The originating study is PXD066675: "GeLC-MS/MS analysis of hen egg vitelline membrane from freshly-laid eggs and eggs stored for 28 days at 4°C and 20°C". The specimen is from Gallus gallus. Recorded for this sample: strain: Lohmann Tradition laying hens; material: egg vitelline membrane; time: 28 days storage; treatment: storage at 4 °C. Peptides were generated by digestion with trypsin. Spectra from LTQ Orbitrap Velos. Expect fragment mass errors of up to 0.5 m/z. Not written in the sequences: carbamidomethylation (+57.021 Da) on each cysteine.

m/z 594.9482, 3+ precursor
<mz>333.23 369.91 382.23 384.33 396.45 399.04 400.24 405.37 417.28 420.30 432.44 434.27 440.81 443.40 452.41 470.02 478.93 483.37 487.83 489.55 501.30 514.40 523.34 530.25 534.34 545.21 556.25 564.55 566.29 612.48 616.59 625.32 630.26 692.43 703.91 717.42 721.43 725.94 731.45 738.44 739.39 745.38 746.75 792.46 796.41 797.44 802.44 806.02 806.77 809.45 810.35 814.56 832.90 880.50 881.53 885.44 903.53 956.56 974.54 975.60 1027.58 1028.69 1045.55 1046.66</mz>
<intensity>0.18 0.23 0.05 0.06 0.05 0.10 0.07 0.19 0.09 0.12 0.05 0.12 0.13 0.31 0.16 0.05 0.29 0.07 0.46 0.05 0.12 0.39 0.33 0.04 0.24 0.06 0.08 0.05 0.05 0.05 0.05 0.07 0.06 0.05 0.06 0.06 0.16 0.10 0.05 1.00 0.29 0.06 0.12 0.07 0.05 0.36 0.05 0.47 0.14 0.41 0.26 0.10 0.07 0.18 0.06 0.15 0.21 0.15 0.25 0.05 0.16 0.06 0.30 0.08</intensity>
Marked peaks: 333.23 (y(2)), 420.30 (y(3)), 534.34 (y(4)), 738.44 (y(6)), 369.91 (y(6)²⁺), 809.45 (y(7)), 405.37 (y(7)²⁺), 880.50 (y(8)), 440.81 (y(8)²⁺), 806.02 (y(16)²⁺), 501.30 (b(6)), 630.26 (b(7)), 745.38 (b(8)), 903.53 (b(10)), 452.41 (b(10)²⁺), 974.54 (b(11)), 487.83 (b(11)²⁺), 1045.55 (b(12)), 523.34 (b(12)²⁺), 625.32 (b(14)²⁺), 725.94 (b(16)²⁺), 721.43 (y(6)-NH3), 792.46 (y(7)-NH3), 384.33 (b(5)-H2O), 483.37 (b(6)-H2O), 885.44 (b(10)-H2O), 443.40 (b(10)-H2O²⁺), 478.93 (b(11)-H2O²⁺), 1027.58 (b(12)-H2O), 514.40 (b(12)-H2O²⁺), 739.39 (y(6) M+1), 810.35 (y(7) M+1), 881.53 (y(8) M+1), 975.60 (b(11) M+1), 1028.69 (b(12)-H2O M+1), 1046.66 (b(12) M+1)
Suggested sequence: TATGAVEDSAAAFGNSWK
Chance of being right: 99%
Also possible: none found
Modified residues: none | Calculated monoisotopic mass: 1781.8220 Da | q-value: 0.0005 | Precursor neutral mass: 1781.823 Da